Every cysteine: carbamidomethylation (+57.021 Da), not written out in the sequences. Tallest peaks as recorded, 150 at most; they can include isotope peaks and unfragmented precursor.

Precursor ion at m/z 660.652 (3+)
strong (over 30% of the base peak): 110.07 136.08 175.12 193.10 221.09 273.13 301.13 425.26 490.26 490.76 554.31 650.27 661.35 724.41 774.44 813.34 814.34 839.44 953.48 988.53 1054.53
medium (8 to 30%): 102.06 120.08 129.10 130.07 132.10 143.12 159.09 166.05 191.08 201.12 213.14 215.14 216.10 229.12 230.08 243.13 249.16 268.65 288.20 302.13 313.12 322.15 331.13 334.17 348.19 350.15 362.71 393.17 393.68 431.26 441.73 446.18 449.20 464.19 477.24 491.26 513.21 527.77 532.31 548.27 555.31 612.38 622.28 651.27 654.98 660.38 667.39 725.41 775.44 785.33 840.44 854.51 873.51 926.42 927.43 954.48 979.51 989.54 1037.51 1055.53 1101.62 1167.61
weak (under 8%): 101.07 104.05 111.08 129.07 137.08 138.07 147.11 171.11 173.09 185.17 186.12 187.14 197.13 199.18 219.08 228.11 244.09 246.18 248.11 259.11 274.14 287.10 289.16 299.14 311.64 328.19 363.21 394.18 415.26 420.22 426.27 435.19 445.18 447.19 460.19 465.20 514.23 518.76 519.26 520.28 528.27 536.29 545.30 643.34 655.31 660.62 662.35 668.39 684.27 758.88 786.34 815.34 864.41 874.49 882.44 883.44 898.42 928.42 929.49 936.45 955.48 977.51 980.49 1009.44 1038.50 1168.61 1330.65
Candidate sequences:
1. HYYWYLTNDGIEHLR - confident, 99%
Modified residues: none; Elemental formula: C93H126N24O25; Calculated mass: 1978.9326 Da; Backbone bonds with an ion: 13 of 14; Species: Marchantia polymorpha; Measured neutral mass: 1978.934 Da
Peak labels:
ion	m/z
y_1	175.12
y_2	288.20
y_3	425.26
y_3++	213.14
y_4	554.31
y_5	667.39
y_6	724.41
y_6++	362.71
y_7	839.44
y_7++	420.22
y_8	953.48
y_8++	477.24
y_9	1054.53
y_9++	527.77
y_10	1167.61
y_12++	758.88
b_2	301.13
b_3	464.19
b_4	650.27
b_5	813.34
b_6	926.42
b_7++	514.23
y_4-H2O	536.29
y_4-H2O++	268.65
y_8-NH3	936.45
y_9-NH3	1037.51
y_9-H2O++	518.76
y_9-NH3++	519.26
b_3-H2O	446.18
a_2	273.13
int. GI-CO	143.12
int. GI	171.11
int. LT-CO	187.14
int. LT-H2O	197.13
int. LT	215.14
int. TN	216.10
int. ND	230.08
int. IE	243.13
int. NDG	287.10
int. YW-CO	322.15
int. TND	331.13
int. YW	350.15
int. YYW	513.21
E immonium	102.06
H immonium	110.07
Y immonium	136.08
W immonium	159.09
H immonium iso1	111.08
Y immonium iso1	137.08
a_2 iso1	274.14
b_2 iso1	302.13
y_6++ iso1	363.21
y_3 iso1	426.27
b_3-H2O iso1	447.19
b_3 iso1	465.20
y_9++ iso1	528.27
y_4 iso1	555.31
b_4 iso1	651.27
y_5 iso1	668.39
y_6 iso1	725.41
b_5 iso1	814.34
b_5 iso2	815.34
y_7 iso1	840.44
b_6 iso1	927.43
y_8 iso1	954.48
y_9 iso1	1055.53
y_10 iso1	1168.61

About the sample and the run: Sample source (organism): Marchantia polymorpha. Digest: trypsin. Spectra were recorded on Q Exactive using HCD fragmentation.